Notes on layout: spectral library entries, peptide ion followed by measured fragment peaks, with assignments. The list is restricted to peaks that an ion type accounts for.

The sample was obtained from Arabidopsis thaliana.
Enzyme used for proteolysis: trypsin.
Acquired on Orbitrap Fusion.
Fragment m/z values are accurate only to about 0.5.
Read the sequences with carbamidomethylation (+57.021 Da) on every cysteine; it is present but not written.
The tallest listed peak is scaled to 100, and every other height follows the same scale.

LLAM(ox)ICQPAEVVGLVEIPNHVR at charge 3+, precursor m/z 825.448
199.25 (29) (a2)
227.27 (28) (b2)
298.30 (31) (b3)
445.29 (27) (b4)
558.38 (17) (b5)
567.52 (19) (y10(2+))
572.49 (25) (b10(2+))
622.48 (100) (y5)
623.54 (29) (y5 isotope)
671.49 (17) (b12(2+))
735.63 (29) (y6)
750.40 (34) (y20(3+))
756.64 (17) (b14(2+))
815.22 (59) (y15(2+))
846.49 (35) (b7)
864.57 (69) (y7)
959.33 (65) (y17(2+))
963.73 (57) (y8)
964.71 (25) (y8 isotope)
1015.88 (41) (y18(2+))
1076.70 (17) (y9)
1089.26 (18) (y19(2+))
1124.83 (34) (y20(2+))
1133.76 (57) (y10)
1134.73 (37) (y10 isotope)
1143.62 (23) (b10)
1144.62 (18) (b10 isotope)
1232.74 (24) (y11)
1233.80 (17) (y11 isotope)
Probability: 99%